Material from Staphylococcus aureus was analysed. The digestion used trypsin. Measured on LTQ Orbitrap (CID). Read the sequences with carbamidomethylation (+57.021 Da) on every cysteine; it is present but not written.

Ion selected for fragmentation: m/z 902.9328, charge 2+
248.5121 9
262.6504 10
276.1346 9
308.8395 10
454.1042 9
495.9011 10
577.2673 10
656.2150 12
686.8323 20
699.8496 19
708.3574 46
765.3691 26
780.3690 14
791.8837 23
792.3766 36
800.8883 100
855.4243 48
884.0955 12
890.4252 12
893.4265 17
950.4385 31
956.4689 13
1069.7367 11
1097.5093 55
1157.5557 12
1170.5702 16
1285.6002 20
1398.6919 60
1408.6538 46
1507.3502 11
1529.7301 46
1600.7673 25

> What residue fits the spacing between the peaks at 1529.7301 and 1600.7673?
The residue mass of alanine (A) is 71.0371, which matches the gap of 71.0372.

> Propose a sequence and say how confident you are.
{"DIPAPDVFTNSQIMAW": "confident, 99%"}

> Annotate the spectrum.
276.1346: y2
708.3574: b7
855.4243: b8
950.4385: y8
956.4689: b9
1097.5093: y9
1157.5557: b11
1285.6002: b12
1398.6919: b13
1408.6538: y12
1529.7301: b14
1600.7673: b15